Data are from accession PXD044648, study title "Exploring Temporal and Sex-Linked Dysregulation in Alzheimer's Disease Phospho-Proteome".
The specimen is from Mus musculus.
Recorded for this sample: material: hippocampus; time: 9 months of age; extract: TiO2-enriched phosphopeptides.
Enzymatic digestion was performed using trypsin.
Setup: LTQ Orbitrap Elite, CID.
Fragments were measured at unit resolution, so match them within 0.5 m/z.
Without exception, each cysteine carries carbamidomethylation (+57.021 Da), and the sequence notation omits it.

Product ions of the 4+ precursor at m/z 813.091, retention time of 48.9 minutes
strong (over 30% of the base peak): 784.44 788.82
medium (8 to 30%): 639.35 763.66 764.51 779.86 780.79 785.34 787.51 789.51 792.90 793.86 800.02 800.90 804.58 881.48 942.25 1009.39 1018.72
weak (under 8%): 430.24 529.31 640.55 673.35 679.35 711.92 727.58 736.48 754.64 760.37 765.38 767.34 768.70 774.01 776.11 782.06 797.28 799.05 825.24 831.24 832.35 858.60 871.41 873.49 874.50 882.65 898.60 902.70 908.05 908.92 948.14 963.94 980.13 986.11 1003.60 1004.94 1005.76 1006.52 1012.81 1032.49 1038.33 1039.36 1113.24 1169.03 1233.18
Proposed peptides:
1) HSSDVLKEESEDDQNHS[Phospho]DEDNTEVSPVK (prob. 80%)
2) HSSDVLKEESEDDQNHSDEDNT[Phospho]EVSPVK (prob. 5%)
3) HSSDVLKEES[Phospho]EDDQNHSDEDNTEVSPVK (prob. 5%)
The peaks do not settle the modification site.
From protein: Ras-specific guanine nucleotide-releasing factor 1 (Rasgrf1, P27671)
Neutral mass: 3248.335 Da
Assignments (top candidate):
* 430.24 = y4
* 529.31 = y5
* 639.35 = b6
* 767.34 = b7
* 788.82 = p-H3PO4 4+
* 873.49 = y8
* 898.60 = y16-H3PO4 2+
* 1004.94 = y17 2+
* 1009.39 = b17 2+ or y26 3+